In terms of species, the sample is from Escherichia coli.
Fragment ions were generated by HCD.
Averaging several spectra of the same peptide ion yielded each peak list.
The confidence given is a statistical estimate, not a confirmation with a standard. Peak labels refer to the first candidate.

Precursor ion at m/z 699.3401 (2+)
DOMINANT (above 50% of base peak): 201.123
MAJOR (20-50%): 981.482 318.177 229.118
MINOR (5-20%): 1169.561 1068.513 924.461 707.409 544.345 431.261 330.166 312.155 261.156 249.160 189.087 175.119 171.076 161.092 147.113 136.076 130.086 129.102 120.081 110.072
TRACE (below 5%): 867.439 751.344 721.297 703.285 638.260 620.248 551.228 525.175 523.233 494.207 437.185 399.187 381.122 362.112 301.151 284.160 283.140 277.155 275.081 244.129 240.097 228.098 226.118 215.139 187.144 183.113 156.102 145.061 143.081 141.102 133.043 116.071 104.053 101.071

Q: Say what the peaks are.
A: 129.102 y1-H2O; 130.086 y1-NH3; 133.043 imm(C(cam)); 136.076 imm(Y); 145.061 SG internal; 147.113 y1; 161.092 TS-CO internal; 171.076 TS-H2O internal; 187.144 IT-CO internal; 189.087 TS internal; 201.123 a2; 215.139 IT internal; 229.118 b2; 244.129 y2-NH3; 249.160 YL-CO internal; 261.156 y2; 275.081 GGC[Carbamidomethyl] internal; 277.155 YL internal; 301.151 y3-NH3; 312.155 b3-H2O; 318.177 y3; 330.166 b3; 362.112 SGGC[Carbamidomethyl] internal; 381.122 GC[Carbamidomethyl]Y internal; 399.187 b4-H2O; 431.261 y4; 437.185 C[Carbamidomethyl]YL internal; 494.207 GC[Carbamidomethyl]YL internal; 544.345 y5; 707.409 y6; 867.439 y7; 924.461 y8; 981.482 y9; 1068.513 y10; 1169.561 y11

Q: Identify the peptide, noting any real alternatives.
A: DITSGGC[Carbamidomethyl]YLIGNK [99%]

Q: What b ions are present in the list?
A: b2 and b3.